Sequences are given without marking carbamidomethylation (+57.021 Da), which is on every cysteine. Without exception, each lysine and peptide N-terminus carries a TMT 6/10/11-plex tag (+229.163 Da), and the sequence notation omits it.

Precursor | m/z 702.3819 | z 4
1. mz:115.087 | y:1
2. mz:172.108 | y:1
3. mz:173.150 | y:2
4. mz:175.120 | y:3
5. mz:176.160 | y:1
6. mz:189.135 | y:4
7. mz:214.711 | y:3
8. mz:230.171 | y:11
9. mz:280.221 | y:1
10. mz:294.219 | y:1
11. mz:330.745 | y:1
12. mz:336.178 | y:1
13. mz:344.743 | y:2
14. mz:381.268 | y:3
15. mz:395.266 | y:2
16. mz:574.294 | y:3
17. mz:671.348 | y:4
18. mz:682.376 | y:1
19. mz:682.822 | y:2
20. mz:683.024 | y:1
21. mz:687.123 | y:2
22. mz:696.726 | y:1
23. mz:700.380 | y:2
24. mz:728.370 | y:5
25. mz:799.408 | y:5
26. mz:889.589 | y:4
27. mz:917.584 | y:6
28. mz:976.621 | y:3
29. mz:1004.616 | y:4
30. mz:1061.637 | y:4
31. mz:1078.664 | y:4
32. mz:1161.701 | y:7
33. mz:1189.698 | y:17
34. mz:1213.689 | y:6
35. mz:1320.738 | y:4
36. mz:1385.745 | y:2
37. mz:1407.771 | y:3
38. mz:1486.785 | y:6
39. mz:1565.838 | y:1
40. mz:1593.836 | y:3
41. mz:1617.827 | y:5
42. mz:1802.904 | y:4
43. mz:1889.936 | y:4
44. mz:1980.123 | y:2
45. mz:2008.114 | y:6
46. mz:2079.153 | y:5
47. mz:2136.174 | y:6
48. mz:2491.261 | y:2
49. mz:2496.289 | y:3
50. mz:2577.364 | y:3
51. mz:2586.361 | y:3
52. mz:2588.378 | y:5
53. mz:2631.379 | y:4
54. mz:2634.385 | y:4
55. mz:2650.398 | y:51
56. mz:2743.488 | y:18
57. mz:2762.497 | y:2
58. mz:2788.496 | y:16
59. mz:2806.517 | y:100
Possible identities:
1. KTTQSGQMSGEGKAGPPGGSSR[+14.0157] - 90%
Modifications: methylation on R22
Chemical formula: C108[13C]12H203N32[15N]3O39S
Precursor mass error: -1.0 ppm
Share of listed intensity explained: 64%
Organism: Homo sapiens
Neutral mass: 2805.498 Da
Stretches of unproven order: G10-E11, G12-K13, P17-S21
Peak annotations:
1. mz:115.087 | y:1 | assignment:unknown
2. mz:172.108 | y:1 | assignment:y1-17
3. mz:173.150 | y:2 | assignment:unknown
4. mz:175.120 | y:3 | assignment:unknown
5. mz:176.160 | y:1 | assignment:unknown
6. mz:189.135 | y:4 | assignment:y1
7. mz:214.711 | y:3 | assignment:unknown
8. mz:230.171 | y:11 | assignment:cleaved tag
9. mz:280.221 | y:1 | assignment:unknown
10. mz:294.219 | y:1 | assignment:b1^2
11. mz:330.745 | y:1 | assignment:unknown
12. mz:336.178 | y:1 | assignment:y7^2
13. mz:344.743 | y:2 | assignment:b2^2
14. mz:381.268 | y:3 | assignment:unknown
15. mz:395.266 | y:2 | assignment:b3^2
16. mz:574.294 | y:3 | assignment:y6
17. mz:671.348 | y:4 | assignment:y7
18. mz:682.376 | y:1 | assignment:unknown
19. mz:682.822 | y:2 | assignment:unknown
20. mz:683.024 | y:1 | assignment:unknown
21. mz:687.123 | y:2 | assignment:unknown
22. mz:696.726 | y:1 | assignment:unknown
23. mz:700.380 | y:2 | assignment:y13^2
24. mz:728.370 | y:5 | assignment:y8
25. mz:799.408 | y:5 | assignment:y9
26. mz:889.589 | y:4 | assignment:a4
27. mz:917.584 | y:6 | assignment:b4
28. mz:976.621 | y:3 | assignment:a5
29. mz:1004.616 | y:4 | assignment:b5
30. mz:1061.637 | y:4 | assignment:b6
31. mz:1078.664 | y:4 | assignment:unknown
32. mz:1161.701 | y:7 | assignment:a7
33. mz:1189.698 | y:17 | assignment:b7
34. mz:1213.689 | y:6 | assignment:y11
35. mz:1320.738 | y:4 | assignment:b8
36. mz:1385.745 | y:2 | assignment:unknown
37. mz:1407.771 | y:3 | assignment:b9
38. mz:1486.785 | y:6 | assignment:y14
39. mz:1565.838 | y:1 | assignment:a11
40. mz:1593.836 | y:3 | assignment:b11
41. mz:1617.827 | y:5 | assignment:y15
42. mz:1802.904 | y:4 | assignment:y17
43. mz:1889.936 | y:4 | assignment:y18
44. mz:1980.123 | y:2 | assignment:a13
45. mz:2008.114 | y:6 | assignment:b13
46. mz:2079.153 | y:5 | assignment:b14
47. mz:2136.174 | y:6 | assignment:b15
48. mz:2491.261 | y:2 | assignment:unknown
49. mz:2496.289 | y:3 | assignment:unknown
50. mz:2577.364 | y:3 | assignment:unknown
51. mz:2586.361 | y:3 | assignment:unknown
52. mz:2588.378 | y:5 | assignment:unknown
53. mz:2631.379 | y:4 | assignment:unknown
54. mz:2634.385 | y:4 | assignment:unknown
55. mz:2650.398 | y:51 | assignment:unknown
56. mz:2743.488 | y:18 | assignment:unknown
57. mz:2762.497 | y:2 | assignment:unknown
58. mz:2788.496 | y:16 | assignment:unknown
59. mz:2806.517 | y:100 | assignment:prec

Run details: The sample was obtained from Homo sapiens. Experimental condition: strain: iPSC line with NKX2-1 GFP and SFTPC tdTomato reporters; material: iPSC-derived alveolar epithelial type 2 cells; genotype: doxycycline-inducible KRAS G12D in AAVS1; extract: whole proteome; tmt mix: doxycycline vs vehicle. Protein digestion was performed with trypsin. Instrument: Q Exactive HF-X. Charge deconvolution was applied to those fragments whose charge was readable.